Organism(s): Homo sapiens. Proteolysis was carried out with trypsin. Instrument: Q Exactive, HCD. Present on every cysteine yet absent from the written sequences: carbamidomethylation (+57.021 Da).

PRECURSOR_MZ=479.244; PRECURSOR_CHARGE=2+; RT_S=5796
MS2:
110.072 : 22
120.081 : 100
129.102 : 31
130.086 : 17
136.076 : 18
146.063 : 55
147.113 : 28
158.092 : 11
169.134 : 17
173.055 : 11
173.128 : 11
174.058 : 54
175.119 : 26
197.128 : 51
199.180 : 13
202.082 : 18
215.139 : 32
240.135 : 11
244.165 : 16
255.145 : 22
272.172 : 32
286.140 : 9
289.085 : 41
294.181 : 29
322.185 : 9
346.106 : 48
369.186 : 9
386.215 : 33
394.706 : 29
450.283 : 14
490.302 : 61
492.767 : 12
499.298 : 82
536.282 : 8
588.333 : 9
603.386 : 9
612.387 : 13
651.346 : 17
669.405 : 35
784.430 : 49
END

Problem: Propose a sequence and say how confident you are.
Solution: [Acetyl]-MDGLLNPR
Reliability: near certain

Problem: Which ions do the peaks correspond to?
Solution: y4 = 499.298 | a1 = 146.063 | b1 = 174.058 | y7 = 784.430 | b3 = 346.106 | b2 = 289.085 | y6 = 669.405 | y3 = 386.215 | y2 = 272.172 | y1 = 175.119 | y2-NH3 = 255.145 | y5 = 612.387 | y1-NH3 = 158.092 | int DG = 173.055 | int DGL = 286.140 | y3-NH3 = 369.186

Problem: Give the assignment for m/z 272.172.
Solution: The ion at m/z 272.172 is y2, corresponding to the last 2 residues (PR), charge 1+.

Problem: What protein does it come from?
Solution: Queuosine 5'-phosphate N-glycosylase/hydrolase (QNG1, Q5T6V5), residues 1 to 8.